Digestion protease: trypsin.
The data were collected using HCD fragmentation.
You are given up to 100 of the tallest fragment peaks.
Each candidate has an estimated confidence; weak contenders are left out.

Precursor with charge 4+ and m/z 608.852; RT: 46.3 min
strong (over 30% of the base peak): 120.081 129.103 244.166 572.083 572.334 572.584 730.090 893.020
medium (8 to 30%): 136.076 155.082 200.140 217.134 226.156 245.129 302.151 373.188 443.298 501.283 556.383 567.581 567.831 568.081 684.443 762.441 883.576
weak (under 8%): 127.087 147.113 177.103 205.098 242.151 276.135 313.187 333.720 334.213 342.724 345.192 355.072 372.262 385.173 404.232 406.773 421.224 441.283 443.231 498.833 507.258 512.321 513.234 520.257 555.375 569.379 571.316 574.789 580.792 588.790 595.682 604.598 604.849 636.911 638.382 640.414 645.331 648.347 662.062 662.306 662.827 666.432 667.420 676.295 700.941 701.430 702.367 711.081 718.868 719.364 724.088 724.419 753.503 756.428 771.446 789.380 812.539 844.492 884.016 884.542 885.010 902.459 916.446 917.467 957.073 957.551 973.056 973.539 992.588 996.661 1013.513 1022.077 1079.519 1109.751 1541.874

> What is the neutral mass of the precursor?
Computed: 2431.379 Da. Method: (m/z − 1.00728) × 4.

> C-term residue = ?
Lysine, K.

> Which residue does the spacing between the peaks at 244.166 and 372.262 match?
The gap equals 128.096 and corresponds to lysine (K), which has a residue mass of 128.095.

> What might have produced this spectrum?
FPGFAKPGTEQYLLAKQLAKPK
Assignment confidence: 99%

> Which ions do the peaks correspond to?
572.334 y21++++ M+1 | 572.584 y21++++ M+2 | 129.103 y1-H2O+ | 572.083 y21++++ | 120.081 imm F | 893.020 y16++ | 244.166 y2+ | 730.090 y20+++ | 217.134 a2+ | 200.140 internal-AK | 684.443 y6+ | 762.441 y21+++ | 302.151 b3+ | 245.129 b2+ | 556.383 y5+ | 226.156 y2-H2O+ | 501.283 internal-PGFAK | 155.082 internal-PG | 373.188 internal-PGFA | 136.076 imm Y | 883.576 y8+ | 443.298 y4+ | 595.682 y16+++ | 812.539 y7+ | 996.661 y9+ | 441.283 internal-LAKQ | 372.262 y3+ | 667.420 y6-NH3+ | 711.081 y19+++ | 205.098 internal-GF | 406.773 y7++ | 334.213 y6-NH3++ | 638.382 y17+++ | 177.103 internal-GF-CO | 636.911 y11++ | 147.113 y1+ | 555.375 y10++ | 385.173 internal-PGTE | 844.492 y15++ | 676.295 internal-PGTEQY | 648.347 b6+ | 884.016 y16-H2O++ | 604.598 p-NH3++++ | 604.849 p-NH3++++ M+1 | 242.151 internal-QL | 313.187 internal-QLA | 276.135 internal-GFA | 513.234 internal-PGTEQ | 498.833 y9++ | 719.364 b13++ M+1 | 580.792 b11++ | 700.941 y12++ | 1109.751 y10+ | 127.087 internal-PG-CO | 520.257 b5+ | 718.868 b13++ | 957.073 y17++ | 342.724 y6++ | 404.232 internal-GFAK | 992.588 y18++ | 662.062 y18+++